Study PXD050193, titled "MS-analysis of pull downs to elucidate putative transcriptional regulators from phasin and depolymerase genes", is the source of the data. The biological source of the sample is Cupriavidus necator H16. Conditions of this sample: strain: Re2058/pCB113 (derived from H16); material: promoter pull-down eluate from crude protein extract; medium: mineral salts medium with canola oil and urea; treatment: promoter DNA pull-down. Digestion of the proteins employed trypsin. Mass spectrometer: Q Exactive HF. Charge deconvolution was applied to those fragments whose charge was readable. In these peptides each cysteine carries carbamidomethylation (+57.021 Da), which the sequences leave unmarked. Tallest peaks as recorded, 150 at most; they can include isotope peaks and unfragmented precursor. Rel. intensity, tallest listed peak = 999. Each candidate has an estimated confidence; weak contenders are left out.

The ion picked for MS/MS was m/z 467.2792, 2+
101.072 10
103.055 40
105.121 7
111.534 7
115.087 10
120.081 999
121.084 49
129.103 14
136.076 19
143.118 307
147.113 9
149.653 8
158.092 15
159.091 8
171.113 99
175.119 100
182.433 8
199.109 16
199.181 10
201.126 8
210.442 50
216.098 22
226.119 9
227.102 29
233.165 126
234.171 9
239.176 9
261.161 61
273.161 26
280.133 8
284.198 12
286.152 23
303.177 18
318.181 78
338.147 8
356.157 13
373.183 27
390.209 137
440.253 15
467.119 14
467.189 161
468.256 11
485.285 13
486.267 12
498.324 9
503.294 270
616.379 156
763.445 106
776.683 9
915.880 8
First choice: GLFLLSQR
Confidence: 99%
Modified residues: none; Formula: C43H72N12O11; Monoisotopic mass: 932.5444 Da; Error: -0.5 ppm; Share of listed intensity explained: 83%; Cleavages seen: 6 of 7; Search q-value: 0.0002; Protein match: SDR family oxidoreductase (H16_A1531, Q0KBF8); Order not fixed by the main ion series: G1-L2
Ion assignments: 101.072 is Q immonium, 120.081 is F immonium, 121.084 is F immonium 13C, 143.118 is a_2, 158.092 is y_1-NH3, 171.113 is b_2, 175.119 is y_1, 216.098 is int SQ, 233.165 is int LF-CO, 234.171 is int LF-CO 13C, 261.161 is int LF, 286.152 is y_2-NH3, 303.177 is y_2, 318.181 is b_3, 373.183 is y_3-NH3, 390.209 is y_3, 485.285 is y_4-H2O, 486.267 is y_4-NH3, 503.294 is y_4, 616.379 is y_5, 763.445 is y_6